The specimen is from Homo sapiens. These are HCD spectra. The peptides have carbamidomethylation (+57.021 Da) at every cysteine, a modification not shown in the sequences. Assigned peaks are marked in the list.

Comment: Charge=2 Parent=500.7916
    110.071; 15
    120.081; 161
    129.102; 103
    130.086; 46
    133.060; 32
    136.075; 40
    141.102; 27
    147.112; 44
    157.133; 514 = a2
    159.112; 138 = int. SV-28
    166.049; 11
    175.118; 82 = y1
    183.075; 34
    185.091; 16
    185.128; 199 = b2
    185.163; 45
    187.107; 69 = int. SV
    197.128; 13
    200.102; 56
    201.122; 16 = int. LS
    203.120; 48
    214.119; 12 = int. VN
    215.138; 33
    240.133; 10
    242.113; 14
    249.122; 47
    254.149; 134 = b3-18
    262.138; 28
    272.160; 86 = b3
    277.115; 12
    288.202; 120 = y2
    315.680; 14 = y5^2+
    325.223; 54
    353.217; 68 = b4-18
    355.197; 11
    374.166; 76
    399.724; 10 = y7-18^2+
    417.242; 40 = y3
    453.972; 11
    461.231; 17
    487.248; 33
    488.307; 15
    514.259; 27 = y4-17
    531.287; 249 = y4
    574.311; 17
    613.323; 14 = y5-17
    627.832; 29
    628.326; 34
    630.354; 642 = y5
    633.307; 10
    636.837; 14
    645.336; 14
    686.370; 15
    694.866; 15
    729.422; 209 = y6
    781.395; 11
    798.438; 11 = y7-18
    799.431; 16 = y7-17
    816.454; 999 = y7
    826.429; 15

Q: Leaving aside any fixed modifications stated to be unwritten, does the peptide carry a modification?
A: Yes. On the peptide: deamidation on Q7.

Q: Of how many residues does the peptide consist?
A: Length: 9 residues.

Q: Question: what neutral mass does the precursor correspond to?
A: 999.569 Da, found by subtracting 1.00728 from the m/z and multiplying the difference by 2.

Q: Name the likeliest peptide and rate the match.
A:
  ALSVVNQ(+0.98)LR: confident